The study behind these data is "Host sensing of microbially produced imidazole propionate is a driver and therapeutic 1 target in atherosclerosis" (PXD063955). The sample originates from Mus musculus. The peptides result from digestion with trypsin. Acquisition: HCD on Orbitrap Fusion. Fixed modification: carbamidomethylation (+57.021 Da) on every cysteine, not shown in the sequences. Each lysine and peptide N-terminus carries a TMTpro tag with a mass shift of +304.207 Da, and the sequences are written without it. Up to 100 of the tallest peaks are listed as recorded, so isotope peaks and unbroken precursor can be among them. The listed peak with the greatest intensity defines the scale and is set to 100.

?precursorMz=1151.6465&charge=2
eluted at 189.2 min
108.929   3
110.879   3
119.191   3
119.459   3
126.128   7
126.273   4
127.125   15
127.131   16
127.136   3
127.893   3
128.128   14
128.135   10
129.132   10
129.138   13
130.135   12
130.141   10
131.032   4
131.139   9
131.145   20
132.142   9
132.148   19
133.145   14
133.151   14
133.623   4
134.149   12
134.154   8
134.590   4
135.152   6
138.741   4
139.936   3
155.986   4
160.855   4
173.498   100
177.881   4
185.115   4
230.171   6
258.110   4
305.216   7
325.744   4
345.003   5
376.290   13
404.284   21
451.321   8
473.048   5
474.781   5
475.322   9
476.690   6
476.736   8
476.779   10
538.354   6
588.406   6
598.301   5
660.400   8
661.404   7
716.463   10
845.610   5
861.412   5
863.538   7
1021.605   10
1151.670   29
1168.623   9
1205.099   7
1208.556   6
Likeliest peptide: VALQFTGLGGQTESASK (confidence 0.99)
Formula: C89[13C]14H170N22[15N]4O32 | Error: -1.8 ppm | Cleavages seen: 9 of 16 | From protein: CST complex subunit CTC1 (Ctc1, Q5SUQ9) | Residues: 1112-1128 | Species: Mus musculus
Matched peaks: 126.128 = reporter, 127.125 = reporter, 127.131 = reporter, 127.136 = reporter, 128.128 = reporter, 128.135 = reporter, 129.132 = reporter, 129.138 = reporter, 130.135 = reporter, 130.141 = reporter, 131.139 = reporter, 131.145 = reporter, 132.142 = reporter, 132.148 = reporter, 133.145 = reporter, 133.151 = reporter, 134.149 = reporter, 134.154 = reporter, 135.152 = reporter, 305.216 = cleaved tag, 376.290 = a1, 404.284 = b1, 451.321 = y1, 475.322 = b2, 538.354 = y2, 588.406 = b3, 716.463 = b4, 863.538 = b5, 1021.605 = b7, 1168.623 = y9